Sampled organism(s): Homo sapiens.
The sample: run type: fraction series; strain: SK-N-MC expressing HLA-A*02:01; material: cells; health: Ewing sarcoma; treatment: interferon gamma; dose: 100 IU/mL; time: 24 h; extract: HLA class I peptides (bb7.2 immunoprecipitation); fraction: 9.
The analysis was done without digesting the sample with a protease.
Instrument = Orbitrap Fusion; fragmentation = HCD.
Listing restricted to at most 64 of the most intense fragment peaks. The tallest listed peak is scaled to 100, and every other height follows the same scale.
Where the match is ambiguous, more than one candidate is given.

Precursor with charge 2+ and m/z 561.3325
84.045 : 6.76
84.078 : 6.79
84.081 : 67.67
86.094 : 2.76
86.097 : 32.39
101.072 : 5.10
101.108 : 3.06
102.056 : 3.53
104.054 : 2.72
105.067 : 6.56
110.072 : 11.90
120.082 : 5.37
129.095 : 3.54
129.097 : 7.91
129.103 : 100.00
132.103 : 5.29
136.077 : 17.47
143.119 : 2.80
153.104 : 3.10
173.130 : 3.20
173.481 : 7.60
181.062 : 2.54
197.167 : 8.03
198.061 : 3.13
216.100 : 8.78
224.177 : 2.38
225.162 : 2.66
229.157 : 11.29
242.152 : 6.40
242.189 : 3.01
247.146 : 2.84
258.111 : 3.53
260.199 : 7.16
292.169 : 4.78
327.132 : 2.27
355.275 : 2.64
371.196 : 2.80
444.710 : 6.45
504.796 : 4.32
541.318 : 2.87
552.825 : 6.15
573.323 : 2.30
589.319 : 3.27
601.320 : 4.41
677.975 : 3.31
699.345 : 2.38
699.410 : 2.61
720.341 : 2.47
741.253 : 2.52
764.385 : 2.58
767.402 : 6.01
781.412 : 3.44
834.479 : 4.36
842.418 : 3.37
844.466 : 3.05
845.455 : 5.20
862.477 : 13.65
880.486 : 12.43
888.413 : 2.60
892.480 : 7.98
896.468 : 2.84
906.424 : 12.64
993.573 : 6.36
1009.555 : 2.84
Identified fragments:
- y1, 132.103
- y2, 260.199
- y6, 767.402
- y7, 880.486
- y8, 993.573
- b2, 242.189
- b3, 355.275
- b6, 699.410
- b7, 862.477
- b2-H2O, 224.177
- b2-NH3, 225.162
- b7-H2O, 844.466
- b7-NH3, 845.455
- a1, 101.108
- a7, 834.479
- p-NH3(2+), 552.825
- int LQE, 371.196
- imm(E-H2O), 84.045
- imm(K-NH3), 84.081
- imm(L/I), 86.097
- imm(Q), 101.072
- imm(E), 102.056
- imm(Y), 136.077
Peptide call: KLLQESYKL, near certain, 99%
Mods: none; Precursor error: +1.1 ppm; Intensity explained: 43%; Cleavages seen: 6 of 8; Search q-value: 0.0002; From protein: Kinetochore-associated protein 1 (KNTC1, P50748); Position in protein: 831-839; Residues whose order the peaks leave open: Q4-S6